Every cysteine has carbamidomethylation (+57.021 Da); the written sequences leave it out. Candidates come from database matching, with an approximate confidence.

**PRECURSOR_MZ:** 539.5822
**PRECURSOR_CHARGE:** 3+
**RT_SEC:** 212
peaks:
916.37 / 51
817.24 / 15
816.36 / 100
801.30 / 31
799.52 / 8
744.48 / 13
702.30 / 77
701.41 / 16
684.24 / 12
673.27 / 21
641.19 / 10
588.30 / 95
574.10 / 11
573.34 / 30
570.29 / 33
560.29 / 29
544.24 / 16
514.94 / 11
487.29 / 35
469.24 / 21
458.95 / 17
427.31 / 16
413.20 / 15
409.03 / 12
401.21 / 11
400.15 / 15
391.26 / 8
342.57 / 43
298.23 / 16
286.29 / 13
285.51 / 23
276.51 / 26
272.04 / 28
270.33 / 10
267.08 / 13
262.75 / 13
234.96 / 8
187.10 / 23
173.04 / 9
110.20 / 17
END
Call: RENSTLDVECHEK
Confidence: 99%
Modifications: only the fixed ones
Chemical formula: C64H105N21O26S
Theoretical neutral mass: 1615.7260 Da
Share of listed intensity explained: 61%
Bonds covered: 7 of 12
Measured neutral mass: 1615.725 Da
Order taken from the database: R1-S4, H11-K13
What each peak is: 816.36 [b7+] | 588.30 [b5+] | 702.30 [y5+] | 916.37 [y7+] | 487.29 [b4+] | 570.29 [b5-H2O+] | 801.30 [y6+] | 573.34 [y4+] | 560.29 [a5+] | 469.24 [b4-H2O+] | 110.20 [imm H] | 458.95 [y7++] | 701.41 [b6+] | 817.24 [b7+ iso1] | 413.20 [y3+] | 409.03 [b7++]

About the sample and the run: Enzyme: trypsin. Tandem mass spectra were obtained on Orbitrap Fusion Lumos. Low-resolution MS/MS; allow 0.5 m/z on fragment masses.